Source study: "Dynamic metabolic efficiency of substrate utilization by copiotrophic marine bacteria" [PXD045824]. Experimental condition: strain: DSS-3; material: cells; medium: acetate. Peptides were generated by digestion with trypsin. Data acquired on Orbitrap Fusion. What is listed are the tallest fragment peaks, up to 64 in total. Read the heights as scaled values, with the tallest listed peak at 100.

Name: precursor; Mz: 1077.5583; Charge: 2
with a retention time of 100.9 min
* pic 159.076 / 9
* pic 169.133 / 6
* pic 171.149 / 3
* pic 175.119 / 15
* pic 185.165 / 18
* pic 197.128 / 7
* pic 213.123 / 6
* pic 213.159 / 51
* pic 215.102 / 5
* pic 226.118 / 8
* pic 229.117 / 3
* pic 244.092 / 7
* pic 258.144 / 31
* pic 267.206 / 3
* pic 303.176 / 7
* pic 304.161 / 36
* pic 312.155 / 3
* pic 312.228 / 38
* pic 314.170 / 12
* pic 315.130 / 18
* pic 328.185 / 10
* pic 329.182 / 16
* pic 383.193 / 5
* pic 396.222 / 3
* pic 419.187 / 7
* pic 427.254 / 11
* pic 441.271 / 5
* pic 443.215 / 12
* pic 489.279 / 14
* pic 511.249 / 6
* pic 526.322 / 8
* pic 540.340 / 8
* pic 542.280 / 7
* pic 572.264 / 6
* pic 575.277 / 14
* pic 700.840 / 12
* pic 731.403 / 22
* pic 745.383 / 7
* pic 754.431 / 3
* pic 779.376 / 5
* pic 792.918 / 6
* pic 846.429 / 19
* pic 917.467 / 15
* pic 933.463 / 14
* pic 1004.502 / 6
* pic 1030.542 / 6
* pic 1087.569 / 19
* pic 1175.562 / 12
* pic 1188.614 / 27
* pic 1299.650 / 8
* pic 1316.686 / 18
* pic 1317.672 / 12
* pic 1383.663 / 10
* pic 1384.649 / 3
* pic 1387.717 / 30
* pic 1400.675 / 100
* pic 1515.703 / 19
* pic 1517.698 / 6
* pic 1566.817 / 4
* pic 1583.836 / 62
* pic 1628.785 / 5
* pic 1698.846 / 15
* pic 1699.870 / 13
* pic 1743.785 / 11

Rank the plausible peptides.
VLVVDLDPQGNASTGLGVDER
Assignment confidence: confident

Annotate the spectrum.
175.119 y1, 304.161 y2, 419.187 y3, 575.277 y5, 745.383 y7, 846.429 y8, 933.463 y9, 1004.502 y10, 1175.562 y12, 1400.675 y14, 700.840 y14(2+), 1515.703 y15, 1628.785 y16, 213.159 b2, 312.228 b3, 526.322 b5, 754.431 b7, 185.165 a2, 215.102 internal VD, 226.118 internal PQ, 229.117 internal DL, 314.170 internal VVD, 328.185 internal VDL, 427.254 internal LVVD, 443.215 internal VDLD
Apparently also in the isolation window: SAVAQDPVAQTGLADLESVQR (2+), giving 159.076 b2, 258.144 b3, 303.176 y2, 329.182 b4, 489.279 y4, 572.264 b6, 731.403 y6, 917.467 y8, 1087.569 y10, 1188.614 y11, 1316.686 y12, 1387.717 y13, 1583.836 y15